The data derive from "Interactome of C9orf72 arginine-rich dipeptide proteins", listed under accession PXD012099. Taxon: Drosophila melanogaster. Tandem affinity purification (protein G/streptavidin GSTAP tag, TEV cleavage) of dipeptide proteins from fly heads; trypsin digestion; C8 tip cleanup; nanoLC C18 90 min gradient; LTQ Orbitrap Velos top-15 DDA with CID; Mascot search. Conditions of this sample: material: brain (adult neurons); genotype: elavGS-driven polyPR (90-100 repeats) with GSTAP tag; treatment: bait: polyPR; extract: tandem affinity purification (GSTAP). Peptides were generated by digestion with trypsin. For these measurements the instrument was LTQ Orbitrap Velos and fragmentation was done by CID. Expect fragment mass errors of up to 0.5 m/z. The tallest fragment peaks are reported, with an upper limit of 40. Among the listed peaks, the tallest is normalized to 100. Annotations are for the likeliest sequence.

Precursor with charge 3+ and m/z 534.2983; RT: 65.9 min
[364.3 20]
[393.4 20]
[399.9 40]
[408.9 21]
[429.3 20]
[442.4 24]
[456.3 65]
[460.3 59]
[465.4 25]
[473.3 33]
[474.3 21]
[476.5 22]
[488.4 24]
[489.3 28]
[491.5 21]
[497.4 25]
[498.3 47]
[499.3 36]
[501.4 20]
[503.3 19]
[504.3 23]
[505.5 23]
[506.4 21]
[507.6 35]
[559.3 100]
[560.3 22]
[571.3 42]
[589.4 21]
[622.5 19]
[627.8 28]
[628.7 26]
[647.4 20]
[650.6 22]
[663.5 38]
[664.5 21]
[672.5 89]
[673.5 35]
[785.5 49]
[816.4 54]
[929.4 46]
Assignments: no assignments
Candidate: no peptide assigned
Neutral mass: 1599.873 Da